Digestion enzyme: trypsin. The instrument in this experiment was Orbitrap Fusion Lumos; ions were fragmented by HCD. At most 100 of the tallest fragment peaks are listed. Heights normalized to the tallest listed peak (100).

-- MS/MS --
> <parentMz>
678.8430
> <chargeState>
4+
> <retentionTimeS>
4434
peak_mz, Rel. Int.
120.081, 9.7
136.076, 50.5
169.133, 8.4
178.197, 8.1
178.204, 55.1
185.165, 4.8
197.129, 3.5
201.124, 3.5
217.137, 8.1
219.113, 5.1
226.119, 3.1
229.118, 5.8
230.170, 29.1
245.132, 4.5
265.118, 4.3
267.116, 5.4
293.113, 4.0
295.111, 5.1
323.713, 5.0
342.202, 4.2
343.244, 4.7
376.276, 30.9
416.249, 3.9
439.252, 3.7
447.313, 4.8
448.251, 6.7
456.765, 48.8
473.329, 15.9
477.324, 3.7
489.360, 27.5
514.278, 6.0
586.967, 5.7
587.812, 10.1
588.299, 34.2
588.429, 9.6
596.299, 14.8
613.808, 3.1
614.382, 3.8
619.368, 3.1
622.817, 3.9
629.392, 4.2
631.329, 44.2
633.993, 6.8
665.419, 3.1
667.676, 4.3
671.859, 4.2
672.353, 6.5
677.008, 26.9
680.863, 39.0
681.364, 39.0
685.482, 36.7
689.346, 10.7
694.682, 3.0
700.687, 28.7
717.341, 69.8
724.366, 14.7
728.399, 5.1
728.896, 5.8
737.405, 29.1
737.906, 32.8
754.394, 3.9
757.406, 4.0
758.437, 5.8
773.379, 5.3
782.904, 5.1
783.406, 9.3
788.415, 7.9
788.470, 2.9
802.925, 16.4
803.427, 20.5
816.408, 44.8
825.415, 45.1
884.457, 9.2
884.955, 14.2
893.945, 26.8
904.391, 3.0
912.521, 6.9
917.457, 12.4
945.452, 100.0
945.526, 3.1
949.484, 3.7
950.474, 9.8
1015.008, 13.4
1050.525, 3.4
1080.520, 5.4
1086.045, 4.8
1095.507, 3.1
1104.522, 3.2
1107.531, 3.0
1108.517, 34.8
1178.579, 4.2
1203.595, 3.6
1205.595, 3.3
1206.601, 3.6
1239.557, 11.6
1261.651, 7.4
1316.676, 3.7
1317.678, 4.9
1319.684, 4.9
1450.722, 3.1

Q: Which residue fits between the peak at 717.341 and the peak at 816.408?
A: gap=99.067; residue=valine (V); residue mass=99.068

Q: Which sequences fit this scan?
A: (tmt)-WGDEVEYMLVSFDHENRK(tmt)
Estimated confidence: 99%

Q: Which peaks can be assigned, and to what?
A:
120.081  Imm-F
136.076  Imm-Y
201.124  internal EV-CO
217.137  internal ML-CO
229.118  internal EV
230.170  whole tag
245.132  internal ML
265.118  internal EY-CO
267.116  internal YM-CO
293.113  internal EY
295.111  internal YM
323.713  y3++
376.276  y1+
416.249  b1+
448.251  y5-NH3++
456.765  y5++
514.278  y6++
587.812  y7++
588.299  b3+
622.817  y8-NH3++
629.392  y3-NH3+
631.329  y8++
671.859  y9-H2O++
672.353  y9-NH3++
680.863  y9++
681.364  y9++ iso1
689.346  a4+
717.341  b4+
728.399  y10-H2O++
728.896  y10-NH3++
737.405  y10++
737.906  y10++ iso1
758.437  y4-NH3+
788.415  a5+
802.925  y11++
803.427  y11++ iso1
816.408  b5+
884.457  y12++
884.955  y12++ iso1
912.521  y5+
917.457  a6+
945.452  b6+
1080.520  a7+
1108.517  b7+
1239.557  b8+
1261.651  y8+

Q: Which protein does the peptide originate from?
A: Glutamate--cysteine ligase catalytic subunit (Gclc, P97494), residues 47 to 64.

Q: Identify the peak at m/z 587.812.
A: m/z: 587.812 | Ion: y7++ | Description: the last 7 residues (FDHENRK), charge 2+

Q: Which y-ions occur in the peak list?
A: y1, y3, y5, y6, y7, y8, y9, y10, y11 and y12.